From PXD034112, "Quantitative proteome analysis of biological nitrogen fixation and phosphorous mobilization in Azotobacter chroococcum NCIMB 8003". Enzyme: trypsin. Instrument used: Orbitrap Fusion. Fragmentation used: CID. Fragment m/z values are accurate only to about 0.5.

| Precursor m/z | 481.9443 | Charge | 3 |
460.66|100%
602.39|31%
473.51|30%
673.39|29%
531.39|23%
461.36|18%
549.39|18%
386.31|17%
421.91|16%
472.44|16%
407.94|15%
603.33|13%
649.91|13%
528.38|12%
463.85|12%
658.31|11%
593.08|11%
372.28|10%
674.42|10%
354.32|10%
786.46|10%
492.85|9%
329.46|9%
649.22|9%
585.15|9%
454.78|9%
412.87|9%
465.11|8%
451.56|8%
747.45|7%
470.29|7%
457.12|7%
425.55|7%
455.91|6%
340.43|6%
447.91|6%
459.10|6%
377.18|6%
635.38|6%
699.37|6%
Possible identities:
* M[+15.9949]RKPELAAAIAEK - 99%
PTMs: oxidation on M1
Intensity explained: 38%
Fragment matches: 531.39 (y5), 602.39 (y6), 673.39 (y7), 786.46 (y8), 658.31 (b5), 386.31 (b6^2), 421.91 (b7^2), 492.85 (b9^2), 549.39 (b10^2), 585.15 (b11^2), 412.87 (b7-H2O^2), 649.22 (y12^2 or b12^2), 603.33 (y6 isotope), 674.42 (y7 isotope)